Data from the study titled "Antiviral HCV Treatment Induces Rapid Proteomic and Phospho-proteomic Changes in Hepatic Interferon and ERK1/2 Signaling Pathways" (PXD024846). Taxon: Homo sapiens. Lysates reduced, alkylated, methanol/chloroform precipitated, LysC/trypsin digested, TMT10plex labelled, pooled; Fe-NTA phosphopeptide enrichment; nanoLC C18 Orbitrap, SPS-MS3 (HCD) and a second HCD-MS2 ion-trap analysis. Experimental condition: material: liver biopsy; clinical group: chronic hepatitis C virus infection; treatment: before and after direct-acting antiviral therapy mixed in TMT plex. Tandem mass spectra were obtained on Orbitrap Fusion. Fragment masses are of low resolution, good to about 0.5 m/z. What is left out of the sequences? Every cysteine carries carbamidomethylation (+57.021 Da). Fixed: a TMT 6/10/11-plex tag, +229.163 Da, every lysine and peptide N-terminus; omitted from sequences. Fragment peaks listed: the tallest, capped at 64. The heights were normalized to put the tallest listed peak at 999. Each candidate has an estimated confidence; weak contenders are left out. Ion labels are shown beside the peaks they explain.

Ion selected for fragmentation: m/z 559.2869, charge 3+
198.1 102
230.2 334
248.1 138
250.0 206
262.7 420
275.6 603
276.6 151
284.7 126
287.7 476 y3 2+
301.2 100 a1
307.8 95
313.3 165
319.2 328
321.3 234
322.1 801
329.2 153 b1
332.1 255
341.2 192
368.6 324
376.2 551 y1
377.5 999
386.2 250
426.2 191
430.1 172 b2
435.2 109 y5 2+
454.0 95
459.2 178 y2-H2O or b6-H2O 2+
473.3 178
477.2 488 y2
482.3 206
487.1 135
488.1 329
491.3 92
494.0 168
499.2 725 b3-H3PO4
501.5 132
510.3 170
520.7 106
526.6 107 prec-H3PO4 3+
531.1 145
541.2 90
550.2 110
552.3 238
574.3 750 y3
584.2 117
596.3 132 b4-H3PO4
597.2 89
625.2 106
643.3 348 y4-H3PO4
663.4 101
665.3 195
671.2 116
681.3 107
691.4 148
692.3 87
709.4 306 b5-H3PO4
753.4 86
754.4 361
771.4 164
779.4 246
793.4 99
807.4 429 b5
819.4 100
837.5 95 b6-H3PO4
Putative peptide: VTS(ph)PLQS(ph)PTK 90%; alternatively VT(ph)SPLQS(ph)PTK 5%
Modified residues: phosphorylation on S3 and phosphorylation on S7
Calculated mass: 1674.8401 Da
Source protein: Pleckstrin homology domain-containing family A member 7 (PLEKHA7, Q6IQ23)
Residues: 901-910
Residues whose order the peaks leave open: S3-L5, Q6-S7